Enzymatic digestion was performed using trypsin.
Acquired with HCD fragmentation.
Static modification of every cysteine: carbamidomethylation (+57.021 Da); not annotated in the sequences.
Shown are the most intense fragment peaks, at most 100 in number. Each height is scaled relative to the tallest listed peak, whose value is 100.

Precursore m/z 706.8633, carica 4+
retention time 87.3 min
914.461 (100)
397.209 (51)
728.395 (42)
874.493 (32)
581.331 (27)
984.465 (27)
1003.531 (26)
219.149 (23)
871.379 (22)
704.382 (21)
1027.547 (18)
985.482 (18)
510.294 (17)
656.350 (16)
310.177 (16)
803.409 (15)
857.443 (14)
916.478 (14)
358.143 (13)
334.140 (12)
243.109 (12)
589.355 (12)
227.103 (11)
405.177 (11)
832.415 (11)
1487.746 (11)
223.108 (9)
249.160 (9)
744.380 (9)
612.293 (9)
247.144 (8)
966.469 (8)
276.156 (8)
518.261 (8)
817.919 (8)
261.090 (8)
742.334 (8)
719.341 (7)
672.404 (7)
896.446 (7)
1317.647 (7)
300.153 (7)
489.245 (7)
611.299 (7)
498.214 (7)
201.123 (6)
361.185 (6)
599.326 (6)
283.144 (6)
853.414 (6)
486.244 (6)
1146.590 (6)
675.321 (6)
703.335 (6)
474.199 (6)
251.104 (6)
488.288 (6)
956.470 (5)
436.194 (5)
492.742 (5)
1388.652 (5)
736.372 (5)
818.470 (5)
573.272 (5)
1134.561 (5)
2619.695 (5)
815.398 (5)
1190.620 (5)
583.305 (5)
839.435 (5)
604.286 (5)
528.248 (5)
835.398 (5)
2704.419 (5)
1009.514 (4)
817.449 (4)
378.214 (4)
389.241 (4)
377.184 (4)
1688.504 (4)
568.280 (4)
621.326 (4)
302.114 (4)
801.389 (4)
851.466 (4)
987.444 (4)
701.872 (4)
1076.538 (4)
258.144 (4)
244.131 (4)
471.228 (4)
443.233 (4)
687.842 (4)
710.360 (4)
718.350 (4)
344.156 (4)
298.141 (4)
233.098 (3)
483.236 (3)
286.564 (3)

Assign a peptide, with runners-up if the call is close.
VFNQTEIKPEMIGFYLGEFAISYK
Certainty: secure, 99%
Other possibilities: none close

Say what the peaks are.
| m/z | ion |
|---|---|
| 914.461 | y(8) |
| 397.209 | y(3) |
| 728.395 | y(6) |
| 581.331 | y(5) |
| 219.149 | a(2) |
| 1027.547 | y(9) |
| 510.294 | y(4) |
| 310.177 | y(2) |
| 857.443 | y(7) |
| 358.143 | PEM internal |
| 334.140 | GEF internal |
| 243.109 | NQ internal |
| 227.103 | PE internal |
| 405.177 | GEFA internal |
| 832.415 | b(7) |
| 1487.746 | b(13) |
| 223.108 | SY-CO internal |
| 744.380 | b(13)^2+ |
| 247.144 | b(2) |
| 817.919 | b(14)^2+ |
| 261.090 | EM internal |
| 719.341 | b(6) |
| 896.446 | y(8)-H2O |
| 1317.647 | b(11) |
| 300.153 | LGE internal |
| 489.245 | b(4) |
| 201.123 | IS internal |
| 361.185 | b(3) |
| 675.321 | PEMIGF internal |
| 251.104 | SY internal |
| 573.272 | b(5)-NH3 |
| 815.398 | b(7)-NH3 |
| 1190.620 | y(10) |
| 839.435 | y(7)-H2O |
| 528.248 | PEMIG internal |
| 471.228 | b(4)-H2O |
| 344.156 | b(3)-NH3 |
| 233.098 | EM-CO internal |

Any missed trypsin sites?
None.